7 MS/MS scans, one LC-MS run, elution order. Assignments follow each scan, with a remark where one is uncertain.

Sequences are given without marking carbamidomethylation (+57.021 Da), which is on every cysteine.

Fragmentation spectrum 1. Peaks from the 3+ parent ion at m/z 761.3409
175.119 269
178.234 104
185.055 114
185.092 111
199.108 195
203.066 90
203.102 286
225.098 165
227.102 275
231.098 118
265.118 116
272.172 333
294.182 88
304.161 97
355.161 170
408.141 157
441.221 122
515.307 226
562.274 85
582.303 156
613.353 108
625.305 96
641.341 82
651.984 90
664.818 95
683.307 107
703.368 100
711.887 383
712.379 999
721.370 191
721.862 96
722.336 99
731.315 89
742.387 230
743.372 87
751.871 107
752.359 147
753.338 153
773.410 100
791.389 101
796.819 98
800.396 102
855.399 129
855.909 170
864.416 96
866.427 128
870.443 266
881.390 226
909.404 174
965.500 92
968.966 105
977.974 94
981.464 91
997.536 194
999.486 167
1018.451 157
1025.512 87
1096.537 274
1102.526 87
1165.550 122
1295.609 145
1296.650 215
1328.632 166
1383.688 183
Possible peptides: {"TEPEQGTLYS(+79.97)PEQTSLHER": "99%"}
Modifications: phosphorylation on S10; Monoisotopic mass: 2280.9900 Da; Taxon: Mus musculus; Stretches of unproven order: T1-E2, P3-S10, S15-L16
Assigned peaks:
| m/z | ion |
|---|---|
| 175.119 | y(1) |
| 203.102 | a(2) |
| 231.098 | b(2) |
| 304.161 | y(2) |
| 355.161 | int(PEQ) |
| 441.221 | y(3) |
| 641.341 | y(5) |
| 664.818 | y(11)-H3PO4^2+ |
| 742.387 | y(6) |
| 800.396 | y(14)-H3PO4^2+ |
| 864.416 | y(15)-H3PO4^2+ |
| 870.443 | y(7) |
| 999.486 | y(8) |
| 1096.537 | y(9) |
| 1165.550 | y(10)-H3PO4 |
| 1328.632 | y(11)-H3PO4 |

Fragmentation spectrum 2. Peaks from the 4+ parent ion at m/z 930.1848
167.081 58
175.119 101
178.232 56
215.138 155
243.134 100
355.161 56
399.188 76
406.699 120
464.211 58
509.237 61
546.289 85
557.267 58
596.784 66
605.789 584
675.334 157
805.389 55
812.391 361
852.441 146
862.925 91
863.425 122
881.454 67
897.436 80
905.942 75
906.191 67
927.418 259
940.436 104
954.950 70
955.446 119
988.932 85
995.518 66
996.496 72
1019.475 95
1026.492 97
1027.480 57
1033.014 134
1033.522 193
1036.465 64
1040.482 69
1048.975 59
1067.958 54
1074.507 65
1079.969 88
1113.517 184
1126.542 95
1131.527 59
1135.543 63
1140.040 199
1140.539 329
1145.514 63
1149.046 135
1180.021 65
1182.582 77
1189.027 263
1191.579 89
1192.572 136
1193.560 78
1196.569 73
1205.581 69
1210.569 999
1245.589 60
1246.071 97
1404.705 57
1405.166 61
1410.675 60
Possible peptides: {"LEGT(+79.97)PACRPSEAALRDSDTSISIPSVDHEELER": "55%", "LEGTPACRPSEAALRDS(+79.97)DTSISIPSVDHEELER": "20%", "LEGTPACRPS(+79.97)EAALRDSDTSISIPSVDHEELER": "10%"}
Assigned peaks (first sequence):
| m/z | ion |
|---|---|
| 175.119 | y(1) |
| 215.138 | a(2) |
| 243.134 | b(2) |
| 399.188 | int(PSVD) |
| 406.699 | y(6)^2+ |
| 464.211 | y(7)^2+ |
| 509.237 | int(HEEL) |
| 546.289 | y(4) |
| 557.267 | y(9)^2+ |
| 596.784 | y(10)-H2O^2+ |
| 605.789 | y(10)^2+ |
| 675.334 | y(5) |
| 812.391 | y(6) |
| 897.436 | b(17)-H3PO4^2+ |
| 927.418 | y(7) |
| 954.950 | b(18)-H3PO4^2+ |
| 955.446 | b(18)-H3PO4^2+ isotope |
| 1026.492 | y(8) |
| 1113.517 | y(9) |
| 1145.514 | b(21)-H2O^2+ |
| 1149.046 | b(22)-H3PO4^2+ |
| 1189.027 | b(22)-H2O^2+ |
| 1192.572 | y(10)-H2O |
| 1205.581 | b(23)-H3PO4^2+ |
| 1210.569 | y(10) |
| 1246.071 | b(23)-NH3^2+ |
| 1410.675 | y(12) |

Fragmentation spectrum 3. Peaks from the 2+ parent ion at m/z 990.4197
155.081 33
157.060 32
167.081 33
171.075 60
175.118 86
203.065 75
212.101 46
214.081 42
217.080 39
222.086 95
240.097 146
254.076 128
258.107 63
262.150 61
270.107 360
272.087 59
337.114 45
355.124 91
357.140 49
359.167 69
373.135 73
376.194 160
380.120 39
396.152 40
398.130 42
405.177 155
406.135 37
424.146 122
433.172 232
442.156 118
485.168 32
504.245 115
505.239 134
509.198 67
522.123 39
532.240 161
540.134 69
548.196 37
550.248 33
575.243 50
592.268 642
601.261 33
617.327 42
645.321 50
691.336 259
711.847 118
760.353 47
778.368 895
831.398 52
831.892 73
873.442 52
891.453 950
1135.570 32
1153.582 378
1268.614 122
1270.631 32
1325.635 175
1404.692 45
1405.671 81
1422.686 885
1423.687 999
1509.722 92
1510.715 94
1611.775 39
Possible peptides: {"DSS(+79.97)TSPGDYVLSVSENSR": "75%", "DSST(+79.97)SPGDYVLSVSENSR": "15%", "DSSTS(+79.97)PGDYVLSVSENSR": "5%"}
Taxon: Mus musculus
Assigned peaks (first sequence):
| m/z | ion |
|---|---|
| 155.081 | int(PG) |
| 175.118 | y(1) |
| 203.065 | b(2) |
| 217.080 | int(SE) |
| 262.150 | y(2) |
| 270.107 | int(PGD) |
| 272.087 | b(3)-H3PO4 |
| 357.140 | int(SPGD) |
| 359.167 | y(3)-NH3 |
| 373.135 | b(4)-H3PO4 |
| 376.194 | y(3) |
| 433.172 | int(PGDY) |
| 505.239 | y(4) |
| 532.240 | int(PGDYV) |
| 540.134 | b(5)-H2O |
| 575.243 | y(5)-NH3 |
| 592.268 | y(5) |
| 645.321 | int(PGDYVL) |
| 691.336 | y(6) |
| 711.847 | y(13)^2+ |
| 760.353 | y(7)-H2O |
| 778.368 | y(7) |
| 873.442 | y(8)-H2O |
| 891.453 | y(8) |
| 1135.570 | y(10)-H2O |
| 1153.582 | y(10) |
| 1268.614 | y(11) |
| 1325.635 | y(12) |
| 1405.671 | y(13)-NH3 |
| 1422.686 | y(13) |
| 1423.687 | y(13) isotope |
| 1509.722 | y(14) |
| 1510.715 | y(14) isotope |

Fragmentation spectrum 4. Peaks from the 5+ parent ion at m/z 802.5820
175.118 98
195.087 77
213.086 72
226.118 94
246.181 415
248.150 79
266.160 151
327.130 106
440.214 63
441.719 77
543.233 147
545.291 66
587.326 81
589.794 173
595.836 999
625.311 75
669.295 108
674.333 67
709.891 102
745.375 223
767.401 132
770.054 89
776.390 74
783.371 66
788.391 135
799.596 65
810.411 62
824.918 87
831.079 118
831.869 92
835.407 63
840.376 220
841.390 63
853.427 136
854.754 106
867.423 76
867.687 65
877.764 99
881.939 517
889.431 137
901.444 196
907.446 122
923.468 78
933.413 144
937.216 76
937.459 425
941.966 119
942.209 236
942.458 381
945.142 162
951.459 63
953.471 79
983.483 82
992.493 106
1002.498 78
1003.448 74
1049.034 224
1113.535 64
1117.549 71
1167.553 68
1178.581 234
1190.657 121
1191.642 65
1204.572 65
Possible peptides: {"HGGYQPSDEHKTDLNPDNLQGGDDLDPNYVLSSRVR": "90%"}
Modifications: none; Monoisotopic mass: 4007.8634 Da; Taxon: Mus musculus; Stretches of unproven order: H1-G2, G3-Q5, P6-T12, D13-N15, P16-N18, L19-Q20, L25-D26, P27-V35
Assigned peaks:
| m/z | ion |
|---|---|
| 175.118 | y(1) |
| 195.087 | b(2) |
| 327.130 | int(NPD) |
| 440.214 | int(DLNP) |
| 543.233 | b(5) |
| 587.326 | y(5)-NH3 |
| 595.836 | y(10)^2+ |
| 669.295 | b(12)^2+ |
| 709.891 | y(12)^2+ |
| 767.401 | y(13)^2+ |
| 824.918 | y(14)^2+ |
| 831.869 | b(15)-NH3^2+ |
| 840.376 | b(15)^2+ |
| 853.427 | y(15)^2+ |
| 881.939 | y(16)^2+ |
| 937.459 | y(17)-NH3^2+ |
| 1002.498 | y(18)^2+ |
| 1003.448 | b(18)^2+ |
| 1190.657 | y(10) |

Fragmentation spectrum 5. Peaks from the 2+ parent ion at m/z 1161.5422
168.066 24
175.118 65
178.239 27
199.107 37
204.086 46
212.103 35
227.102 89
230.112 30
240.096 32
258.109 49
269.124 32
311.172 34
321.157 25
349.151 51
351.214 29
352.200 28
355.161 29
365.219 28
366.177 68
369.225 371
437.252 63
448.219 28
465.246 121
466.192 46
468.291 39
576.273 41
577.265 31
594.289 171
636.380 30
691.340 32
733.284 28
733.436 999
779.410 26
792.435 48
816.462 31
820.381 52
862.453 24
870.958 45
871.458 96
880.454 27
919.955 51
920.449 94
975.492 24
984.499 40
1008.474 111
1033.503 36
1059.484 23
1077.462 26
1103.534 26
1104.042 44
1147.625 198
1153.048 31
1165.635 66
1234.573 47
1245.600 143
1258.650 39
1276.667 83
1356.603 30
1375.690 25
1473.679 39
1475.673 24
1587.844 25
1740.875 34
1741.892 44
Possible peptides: {"QEPEPGPNVEPSFT(+79.97)PPAVPPR": "90%", "QEPEPGPNVEPS(+79.97)FTPPAVPPR": "10%"}
Modifications: phosphorylation on T14; Monoisotopic mass: 2321.0729 Da; Taxon: Mus musculus; Stretches of unproven order: Q1-E2, P5-E10, P11-T14, P16-A17
Assigned peaks (first sequence):
| m/z | ion |
|---|---|
| 175.118 | y(1) |
| 199.107 | int(EP-CO) |
| 212.103 | int(PN) |
| 227.102 | int(EP) |
| 230.112 | a(2) |
| 240.096 | b(2)-H2O |
| 258.109 | b(2) |
| 269.124 | int(GPN) |
| 311.172 | int(PNV) |
| 351.214 | y(3)-H2O |
| 352.200 | y(3)-NH3 |
| 355.161 | b(3) |
| 365.219 | int(PPAV) |
| 366.177 | int(PGPN) |
| 369.225 | y(3) |
| 465.246 | int(PGPNV) |
| 466.192 | b(4)-H2O |
| 468.291 | y(4) |
| 594.289 | int(PGPNVE) |
| 636.380 | y(6) |
| 733.436 | y(7) |
| 816.462 | y(8)-H3PO4 |
| 870.958 | y(17)-H3PO4^2+ |
| 919.955 | y(17)^2+ |
| 920.449 | y(17)^2+ isotope |
| 1059.484 | b(10)-H2O |
| 1147.625 | y(11)-H3PO4 |
| 1245.600 | y(11) |
| 1276.667 | y(12)-H3PO4 |

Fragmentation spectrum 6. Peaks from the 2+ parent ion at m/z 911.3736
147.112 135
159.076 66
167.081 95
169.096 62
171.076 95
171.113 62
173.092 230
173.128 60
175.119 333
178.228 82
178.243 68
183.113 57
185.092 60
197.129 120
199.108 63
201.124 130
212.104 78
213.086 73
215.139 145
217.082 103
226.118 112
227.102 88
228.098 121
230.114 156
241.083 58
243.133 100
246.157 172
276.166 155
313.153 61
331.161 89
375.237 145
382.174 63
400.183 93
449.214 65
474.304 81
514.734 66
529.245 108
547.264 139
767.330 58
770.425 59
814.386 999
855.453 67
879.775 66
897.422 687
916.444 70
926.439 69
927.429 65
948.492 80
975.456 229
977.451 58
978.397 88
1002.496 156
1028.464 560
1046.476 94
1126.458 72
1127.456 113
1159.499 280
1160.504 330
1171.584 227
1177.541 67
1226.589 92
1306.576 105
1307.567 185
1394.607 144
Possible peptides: {"TAGTSFMMT(+79.97)PY(+79.97)VVTR": "99%"}
Modifications: phosphorylation on T9 and phosphorylation on Y11; Monoisotopic mass: 1820.7280 Da; Stretches of unproven order: T1-A2, S5-T9, P10-Y11
Assigned peaks:
| m/z | ion |
|---|---|
| 159.076 | int(GT) |
| 173.092 | b(2) |
| 173.128 | int(VT-CO) |
| 175.119 | y(1) |
| 183.113 | int(VT-H2O) |
| 201.124 | int(VT) |
| 212.104 | b(3)-H2O |
| 230.114 | b(3) |
| 276.166 | y(2) |
| 313.153 | b(4)-H2O |
| 331.161 | b(4) |
| 375.237 | y(3) |
| 400.183 | b(5)-H2O |
| 449.214 | y(7)-H3PO4^2+ |
| 474.304 | y(4) |
| 514.734 | y(8)-H3PO4^2+ |
| 814.386 | y(6) |
| 897.422 | y(7)-H3PO4 |
| 1028.464 | y(8)-H3PO4 |
| 1159.499 | y(9)-H3PO4 |
| 1160.504 | y(9)-H3PO4 isotope |
| 1306.576 | y(10)-H3PO4 |

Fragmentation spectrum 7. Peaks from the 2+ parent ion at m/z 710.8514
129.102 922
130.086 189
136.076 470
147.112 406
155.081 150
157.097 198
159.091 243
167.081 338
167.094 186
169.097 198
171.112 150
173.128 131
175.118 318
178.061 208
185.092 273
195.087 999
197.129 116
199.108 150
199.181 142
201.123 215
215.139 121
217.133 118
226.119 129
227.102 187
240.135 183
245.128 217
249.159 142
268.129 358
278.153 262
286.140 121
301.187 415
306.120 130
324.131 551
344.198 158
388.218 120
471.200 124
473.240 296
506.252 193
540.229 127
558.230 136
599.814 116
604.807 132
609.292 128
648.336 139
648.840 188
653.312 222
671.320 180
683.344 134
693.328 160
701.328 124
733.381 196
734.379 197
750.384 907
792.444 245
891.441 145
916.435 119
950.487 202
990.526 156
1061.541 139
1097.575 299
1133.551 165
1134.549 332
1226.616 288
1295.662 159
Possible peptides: {"GHEFSIPFVEMK": "99%"}
Modifications: none; Monoisotopic mass: 1419.6857 Da; Taxon: Mus musculus; Stretches of unproven order: G1-H2, P7-E10
Assigned peaks:
| m/z | ion |
|---|---|
| 129.102 | y(1)-H2O |
| 130.086 | y(1)-NH3 |
| 147.112 | y(1) |
| 167.094 | a(2) |
| 195.087 | b(2) |
| 278.153 | y(2) |
| 306.120 | b(3)-H2O |
| 324.131 | b(3) |
| 344.198 | int(PFV) |
| 471.200 | b(4) |
| 473.240 | int(PFVE) |
| 558.230 | b(5) |
| 604.807 | y(10)-H2O^2+ |
| 653.312 | b(6)-H2O |
| 671.320 | b(6) |
| 750.384 | y(6) |
| 950.487 | y(8) |
| 1097.575 | y(9) |
| 1226.616 | y(10) |

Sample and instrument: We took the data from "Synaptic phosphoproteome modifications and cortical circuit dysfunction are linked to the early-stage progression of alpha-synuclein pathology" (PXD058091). Organism of origin: Mus musculus. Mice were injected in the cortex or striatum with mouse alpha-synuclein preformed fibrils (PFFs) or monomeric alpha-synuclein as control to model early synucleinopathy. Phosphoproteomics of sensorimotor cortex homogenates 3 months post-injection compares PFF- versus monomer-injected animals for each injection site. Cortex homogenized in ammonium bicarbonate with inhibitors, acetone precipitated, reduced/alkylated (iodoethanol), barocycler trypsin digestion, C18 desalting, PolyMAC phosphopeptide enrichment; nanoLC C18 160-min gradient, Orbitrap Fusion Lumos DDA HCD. Sample conditions: strain: C57; material: sensorimotor cortex homogenate; treatment: alpha-synuclein preformed fibrils; time: 3 months post-injection; extract: phosphopeptide enrichment (PolyMAC). Digestion: trypsin. Instrument: Orbitrap Fusion Lumos, HCD.